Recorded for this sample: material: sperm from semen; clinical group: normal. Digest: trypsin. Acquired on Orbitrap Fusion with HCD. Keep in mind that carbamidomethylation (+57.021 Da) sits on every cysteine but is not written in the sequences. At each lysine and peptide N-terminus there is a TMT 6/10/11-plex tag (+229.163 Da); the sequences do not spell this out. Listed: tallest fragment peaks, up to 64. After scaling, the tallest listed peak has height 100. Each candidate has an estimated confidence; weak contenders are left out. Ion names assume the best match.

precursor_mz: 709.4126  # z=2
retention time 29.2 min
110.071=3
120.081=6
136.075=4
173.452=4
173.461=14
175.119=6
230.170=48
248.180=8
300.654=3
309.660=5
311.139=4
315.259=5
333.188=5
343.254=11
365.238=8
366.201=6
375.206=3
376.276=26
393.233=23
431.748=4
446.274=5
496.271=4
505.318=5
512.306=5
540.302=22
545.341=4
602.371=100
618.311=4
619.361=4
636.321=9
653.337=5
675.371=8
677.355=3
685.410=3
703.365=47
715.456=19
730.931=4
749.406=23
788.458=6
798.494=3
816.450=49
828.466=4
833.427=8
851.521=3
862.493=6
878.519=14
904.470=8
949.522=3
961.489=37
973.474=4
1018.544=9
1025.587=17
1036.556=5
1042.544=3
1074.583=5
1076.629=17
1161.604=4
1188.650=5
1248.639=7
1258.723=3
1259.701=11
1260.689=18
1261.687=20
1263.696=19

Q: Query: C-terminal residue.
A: It is lysine (K).

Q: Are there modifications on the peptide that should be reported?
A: Nope.

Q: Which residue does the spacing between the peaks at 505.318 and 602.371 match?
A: Taking the difference yields 97.053, in agreement with proline (P), residue mass 97.053.

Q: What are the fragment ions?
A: 120.081 imm. F, 136.075 imm. Y, 230.170 cleaved tag, 311.139 internal FY, 365.238 a1, 376.276 y1, 393.233 b1, 505.318 y2, 512.306 a2, 540.302 b2, 602.371 y3, 675.371 a3, 703.365 b3, 715.456 y4, 788.458 a4, 816.450 b4, 878.519 y5, 1025.587 y6, 1042.544 b6

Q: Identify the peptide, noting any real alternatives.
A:
  YFYIPEK | near certain, 99%